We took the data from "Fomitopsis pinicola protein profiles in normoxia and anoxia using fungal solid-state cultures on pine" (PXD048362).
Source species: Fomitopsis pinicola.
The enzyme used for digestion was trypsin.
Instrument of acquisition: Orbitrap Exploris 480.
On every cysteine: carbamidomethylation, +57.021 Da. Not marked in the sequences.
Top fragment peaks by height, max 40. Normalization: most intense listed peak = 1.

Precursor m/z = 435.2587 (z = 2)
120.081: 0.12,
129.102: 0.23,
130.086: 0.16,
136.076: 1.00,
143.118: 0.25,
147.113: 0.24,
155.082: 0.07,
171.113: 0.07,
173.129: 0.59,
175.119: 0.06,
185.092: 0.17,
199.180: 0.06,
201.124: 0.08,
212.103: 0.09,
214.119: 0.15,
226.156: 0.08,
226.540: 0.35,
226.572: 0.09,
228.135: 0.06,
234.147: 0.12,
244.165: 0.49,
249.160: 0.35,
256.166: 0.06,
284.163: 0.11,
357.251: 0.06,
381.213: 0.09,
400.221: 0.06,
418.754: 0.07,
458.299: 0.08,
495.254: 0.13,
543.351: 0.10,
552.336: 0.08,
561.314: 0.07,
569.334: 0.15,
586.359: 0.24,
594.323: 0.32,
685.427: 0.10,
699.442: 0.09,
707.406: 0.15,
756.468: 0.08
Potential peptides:
#1 [Acetyl]-AAVQTLPK | confident, 99%
Modifications: acetylation on the N-terminus
Chemical formula: C39H68N10O12
Theoretical neutral mass: 868.5018 Da
Error: +1.2 ppm
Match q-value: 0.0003
Protein match: Small ribosomal subunit protein uS7 domain-containing protein (FOMPIDRAFT_1022768, S8ECD5)
Protein positions: 2-9
Observed mass: 868.503 Da
Residues whose order the peaks leave open: none
Peak labels: {"129.102": "y1-H2O", "130.086": "y1-NH3", "147.113": "y1", "185.092": "b2", "226.156": "y2-H2O", "244.165": "y2", "256.166": "a3", "284.163": "b3", "357.251": "y3", "400.221": "internal AVQT", "458.299": "y4", "495.254": "b5-H2O", "569.334": "y5-NH3", "586.359": "y5", "685.427": "y6", "756.468": "y7"}